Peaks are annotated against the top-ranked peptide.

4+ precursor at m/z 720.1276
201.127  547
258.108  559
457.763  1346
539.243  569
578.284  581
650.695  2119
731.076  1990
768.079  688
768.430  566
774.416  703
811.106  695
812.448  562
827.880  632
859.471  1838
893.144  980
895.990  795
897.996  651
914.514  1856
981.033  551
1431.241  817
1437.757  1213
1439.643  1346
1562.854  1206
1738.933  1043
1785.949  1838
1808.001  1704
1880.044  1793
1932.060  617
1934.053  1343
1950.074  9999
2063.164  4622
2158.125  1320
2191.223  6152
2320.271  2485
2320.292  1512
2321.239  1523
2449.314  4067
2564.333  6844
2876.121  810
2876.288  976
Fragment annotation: {"914.514": "y8+", "457.763": "y8++", "1808.001": "y16+", "1950.074": "y18+ +AA", "650.695": "y18+++", "2063.164": "y19+ +L", "2191.223": "y20+ +Q", "731.076": "y20+++", "2320.271": "y21+ +E", "2449.314": "y22+ +E", "2564.333": "y23+ +D", "893.144": "y24+++ +I", "895.990": "y16-NH3++", "1932.060": "y18-H2O+", "258.108": "int. EQ"}
Match: AEIDEEQLAAAPVIIREDREAQLAAR
Confidence: good, 90%
Mods: none
Formula: C122H205N37O43
Precursor error: -6.2 ppm
Explained intensity: 65%
Backbone bonds with an ion: 9 of 25
Protein's organism: Escherichia coli
Residues whose order the peaks leave open: A1-E2, A11-D18, R19-R26

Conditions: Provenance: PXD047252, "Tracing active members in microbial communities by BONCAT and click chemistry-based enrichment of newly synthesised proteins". The study covers Saccharomyces cerevisiae and Escherichia coli str. K-12 substr. W3110. The study develops a workflow to enrich newly synthesised proteins labelled by BONCAT (azidohomoalanine) using click chemistry and streptavidin affinity capture for metaproteomics. It was tested on a mixture of AHA-labelled E. coli shifted from glucose to lactose and unlabelled yeast. It was then applied to a laboratory biogas reactor community shifted from glucose to ethanol. Protease used: trypsin. MS instrument: Bruker Daltonics timsTOF series.